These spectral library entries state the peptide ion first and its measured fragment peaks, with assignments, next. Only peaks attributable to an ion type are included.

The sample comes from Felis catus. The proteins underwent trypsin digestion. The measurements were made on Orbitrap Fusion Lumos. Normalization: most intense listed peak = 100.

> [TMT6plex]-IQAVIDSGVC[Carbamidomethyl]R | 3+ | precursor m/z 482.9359
101.071	9	Imm-Q
133.043	8	Imm-C(cam)
175.119	39	y1
230.170	50	tag ion
315.259	17	a1
318.123	15	y2-NH3
343.255	29	b1
471.314	64	b2
491.238	23	y4
514.357	27	a3
542.350	100	b3
578.272	60	y5
641.419	74	b4
675.287	24	y6-H2O
693.299	57	y6
806.382	38	y7
Certainty: 99%

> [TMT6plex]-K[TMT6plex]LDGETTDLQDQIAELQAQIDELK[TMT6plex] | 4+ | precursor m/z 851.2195
101.071	10	Imm-Q
200.102	8	internal QA
201.086	6	internal AE
214.155	5	internal LQ-CO
230.170	27	tag ion
242.149	9	internal LQ
244.092	11	internal QD
313.186	5	internal QIA
314.170	4	internal IAE
357.176	4	internal DLQ
372.151	5	internal QDQ
376.275	50	y1
408.272	10	b3^2+
478.783	4	y6-H2O^2+
489.359	27	y2
501.305	7	b5^2+
551.828	10	b6^2+
587.428	4	b1
600.388	7	y3-H2O
602.351	8	b7^2+
618.402	23	y3
650.859	6	b8-H2O^2+
659.865	100	b8^2+
715.419	4	y4-H2O
716.408	51	b9^2+
733.428	50	y4
780.437	38	b10^2+
815.537	11	b3
837.950	60	b11^2+
846.511	19	y5
846.963	17	p-NH3^4+
893.469	5	b12-NH3^2+
901.979	81	b12^2+
956.560	4	y6-H2O
957.545	10	y6-NH3
958.524	20	b13^2+
959.022	27	b13^2+ isotope
974.569	19	y6
985.532	4	b14-NH3^2+
994.037	10	b14^2+
994.541	18	b14^2+ isotope
1001.604	4	b5
1045.607	25	y7
1058.560	17	b15^2+
1059.061	25	b15^2+ isotope
1156.642	5	y8-NH3
1173.662	12	y8
1214.661	4	b18^2+
1318.725	5	b8
1431.815	5	b9
Certainty: 99%